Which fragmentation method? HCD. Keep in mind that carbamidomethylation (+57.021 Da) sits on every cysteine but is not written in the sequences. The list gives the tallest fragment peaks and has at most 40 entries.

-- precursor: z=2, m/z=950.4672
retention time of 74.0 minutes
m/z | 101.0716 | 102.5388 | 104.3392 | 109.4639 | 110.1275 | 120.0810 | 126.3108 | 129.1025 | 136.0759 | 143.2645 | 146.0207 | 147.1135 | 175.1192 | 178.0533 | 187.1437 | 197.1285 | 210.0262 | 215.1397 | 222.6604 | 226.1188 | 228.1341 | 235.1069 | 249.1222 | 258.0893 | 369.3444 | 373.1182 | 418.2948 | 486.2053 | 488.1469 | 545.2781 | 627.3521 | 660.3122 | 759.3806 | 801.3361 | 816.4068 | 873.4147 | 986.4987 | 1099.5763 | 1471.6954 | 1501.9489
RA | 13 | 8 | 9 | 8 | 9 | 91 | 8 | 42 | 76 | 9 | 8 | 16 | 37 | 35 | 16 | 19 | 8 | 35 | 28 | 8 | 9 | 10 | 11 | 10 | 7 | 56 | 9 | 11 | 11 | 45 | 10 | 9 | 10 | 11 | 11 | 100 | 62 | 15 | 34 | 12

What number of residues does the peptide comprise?
It has 17 residues.

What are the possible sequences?
LTVDPCDILGGVDNQQR
Conf.: 0.99

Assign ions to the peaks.
Q immonium = 101.07 | y1 = 175.12 | a2 = 187.14 | b2-H2O = 197.13 | b2 = 215.14 | int LGG = 228.13 | int PC = 258.09 | int DPC = 373.12 | int PCDI = 486.21 | int DPCD = 488.15 | y4 = 545.28 | y5 = 660.31 | y6 = 759.38 | b7 = 801.34 | y7 = 816.41 | y8 = 873.41 | y9 = 986.50 | y10 = 1099.58 | y13 = 1471.70

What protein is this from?
tRNA-queuosine alpha-mannosyltransferase (GTDC1, Q4AE62), residues 266 to 282.

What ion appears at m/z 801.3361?
The peak at m/z 801.3361 is b7: the first 7 residues (LTVDPCD), charge 1+.

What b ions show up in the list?
b2 and b7.

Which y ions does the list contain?
y1, y4, y5, y6, y7, y8, y9, y10 and y13.